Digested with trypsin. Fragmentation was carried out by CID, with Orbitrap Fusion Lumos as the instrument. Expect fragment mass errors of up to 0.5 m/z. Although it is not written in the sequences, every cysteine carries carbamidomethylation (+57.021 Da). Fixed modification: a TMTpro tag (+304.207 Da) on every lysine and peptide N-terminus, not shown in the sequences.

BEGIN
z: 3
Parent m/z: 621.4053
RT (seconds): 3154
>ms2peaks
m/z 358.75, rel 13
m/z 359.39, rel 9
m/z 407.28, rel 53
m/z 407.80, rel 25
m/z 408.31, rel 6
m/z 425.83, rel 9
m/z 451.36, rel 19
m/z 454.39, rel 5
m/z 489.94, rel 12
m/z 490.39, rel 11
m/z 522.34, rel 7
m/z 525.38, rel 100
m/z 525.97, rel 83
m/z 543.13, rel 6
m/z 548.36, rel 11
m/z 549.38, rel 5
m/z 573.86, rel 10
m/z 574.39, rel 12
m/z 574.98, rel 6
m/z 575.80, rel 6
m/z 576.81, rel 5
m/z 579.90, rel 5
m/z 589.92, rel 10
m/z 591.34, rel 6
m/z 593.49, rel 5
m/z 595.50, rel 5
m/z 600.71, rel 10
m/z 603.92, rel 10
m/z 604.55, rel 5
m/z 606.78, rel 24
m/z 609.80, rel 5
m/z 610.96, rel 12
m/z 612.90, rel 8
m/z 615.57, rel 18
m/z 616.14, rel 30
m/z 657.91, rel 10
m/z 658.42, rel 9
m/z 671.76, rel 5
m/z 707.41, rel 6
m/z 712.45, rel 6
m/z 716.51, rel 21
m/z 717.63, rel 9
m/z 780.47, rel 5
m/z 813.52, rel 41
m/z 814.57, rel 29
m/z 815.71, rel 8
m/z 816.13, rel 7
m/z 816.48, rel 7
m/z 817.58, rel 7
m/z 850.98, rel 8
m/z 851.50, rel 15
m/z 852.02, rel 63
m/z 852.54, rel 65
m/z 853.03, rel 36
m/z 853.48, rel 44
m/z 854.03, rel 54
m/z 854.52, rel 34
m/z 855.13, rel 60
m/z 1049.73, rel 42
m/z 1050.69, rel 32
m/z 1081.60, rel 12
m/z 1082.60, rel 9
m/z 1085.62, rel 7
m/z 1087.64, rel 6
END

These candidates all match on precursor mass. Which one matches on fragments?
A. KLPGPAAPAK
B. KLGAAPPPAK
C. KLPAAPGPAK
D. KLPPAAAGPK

B - KLGAAPPPAK.

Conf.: 0.99
Labelled peaks: y4++ (358.75), y5++ (407.28), b2++ (425.83), y1 (451.36), b3++ (454.39), b4++ (489.94), y2 (522.34), b5++ (525.38), b6++ (573.86), prec-H2O+++ (615.57), y4 (716.51), y4 isotope (717.63), y5 (813.52), b5 (1049.73), b5 isotope (1050.69)